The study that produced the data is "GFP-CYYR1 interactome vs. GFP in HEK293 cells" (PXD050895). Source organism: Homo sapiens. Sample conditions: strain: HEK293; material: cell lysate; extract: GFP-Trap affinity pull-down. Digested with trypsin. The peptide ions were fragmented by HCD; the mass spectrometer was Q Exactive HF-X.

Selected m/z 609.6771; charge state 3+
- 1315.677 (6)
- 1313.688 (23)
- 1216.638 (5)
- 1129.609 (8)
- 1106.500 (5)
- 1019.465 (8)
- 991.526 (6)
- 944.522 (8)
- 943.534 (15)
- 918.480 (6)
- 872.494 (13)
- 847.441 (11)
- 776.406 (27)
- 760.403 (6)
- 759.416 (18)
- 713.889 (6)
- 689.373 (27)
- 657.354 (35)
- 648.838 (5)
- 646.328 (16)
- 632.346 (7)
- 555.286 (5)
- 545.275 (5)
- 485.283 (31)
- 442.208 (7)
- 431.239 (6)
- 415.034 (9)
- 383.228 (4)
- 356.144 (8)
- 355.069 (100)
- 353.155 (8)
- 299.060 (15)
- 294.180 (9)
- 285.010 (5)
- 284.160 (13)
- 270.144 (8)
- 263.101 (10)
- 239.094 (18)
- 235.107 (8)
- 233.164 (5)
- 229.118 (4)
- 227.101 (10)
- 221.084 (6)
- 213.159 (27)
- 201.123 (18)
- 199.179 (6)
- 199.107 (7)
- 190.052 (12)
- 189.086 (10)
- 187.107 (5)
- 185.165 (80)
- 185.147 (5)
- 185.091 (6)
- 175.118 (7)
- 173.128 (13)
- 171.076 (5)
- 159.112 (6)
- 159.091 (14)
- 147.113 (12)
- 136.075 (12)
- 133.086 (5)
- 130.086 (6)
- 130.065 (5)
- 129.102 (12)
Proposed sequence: LVTSLPSWALLTNHFK - 99%
Mods: none
Formula: C87H135N21O22
Share of listed intensity explained: 41%
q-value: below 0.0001
Protein: Sal-like protein 2 (SALL2, Q9Y467)
Location: 553-568
Taxon: Homo sapiens
Measured neutral mass: 1826.009 Da
Stretches of unproven order: L1-V2, T3-S4
Identified fragments:
129.102: y1-H2O
130.086: y1-NH3
147.113: y1
159.091: W immonium
185.165: a2
213.159: b2
294.180: y2
353.155: internal-TNH
383.228: b4-H2O
431.239: y3
442.208: internal-PSWA
545.275: y4
555.286: internal-PSWAL
646.328: y5
648.838: y11-NH3 2+
657.354: y11 2+
713.889: y12 2+
759.416: y6
872.494: y7
943.534: y8
1129.609: y9
1216.638: y10
1313.688: y11